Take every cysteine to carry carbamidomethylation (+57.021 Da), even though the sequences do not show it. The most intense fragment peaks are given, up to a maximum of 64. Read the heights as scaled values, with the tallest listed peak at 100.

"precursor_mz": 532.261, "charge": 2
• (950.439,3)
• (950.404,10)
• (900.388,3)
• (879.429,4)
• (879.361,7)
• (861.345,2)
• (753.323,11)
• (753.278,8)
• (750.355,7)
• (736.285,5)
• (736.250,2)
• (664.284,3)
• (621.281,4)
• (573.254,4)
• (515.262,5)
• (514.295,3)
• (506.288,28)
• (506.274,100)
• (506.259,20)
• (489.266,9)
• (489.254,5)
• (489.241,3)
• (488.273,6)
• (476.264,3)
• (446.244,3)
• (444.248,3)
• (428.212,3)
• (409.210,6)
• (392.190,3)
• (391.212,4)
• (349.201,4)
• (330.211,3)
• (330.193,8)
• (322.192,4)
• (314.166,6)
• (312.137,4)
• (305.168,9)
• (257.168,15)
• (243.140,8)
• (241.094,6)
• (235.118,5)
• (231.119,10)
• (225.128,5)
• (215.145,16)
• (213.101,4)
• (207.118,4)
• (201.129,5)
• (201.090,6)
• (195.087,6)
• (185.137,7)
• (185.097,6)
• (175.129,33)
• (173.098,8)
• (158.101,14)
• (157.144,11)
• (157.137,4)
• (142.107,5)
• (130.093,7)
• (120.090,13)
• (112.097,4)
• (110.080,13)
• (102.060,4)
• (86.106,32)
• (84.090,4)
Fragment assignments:
322.192: y2
506.274: y4
750.355: y6
950.439: y8
305.168: y2-17
391.212: y3-18
392.190: y3-17
488.273: y4-18
489.254: y4-17
157.137: a2
Peptide: LAEEDPSFR, fairly confident, 95%
Modifications: none
Chemical formula: C46H70N12O17
Monoisotopic mass: 1062.4982 Da
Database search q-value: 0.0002
Protein match: Elongation factor G (fusA, P56002)
Residues: 430-438
Organism: Helicobacter pylori
Precursor neutral mass: 1062.507 Da
Order not fixed by the main ion series: A2-E3, E4-D5, P6-S7, F8-R9

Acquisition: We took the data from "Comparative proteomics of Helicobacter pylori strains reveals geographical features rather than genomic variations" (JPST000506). The sample: organism: Helicobacter pylori. Digestion: trypsin.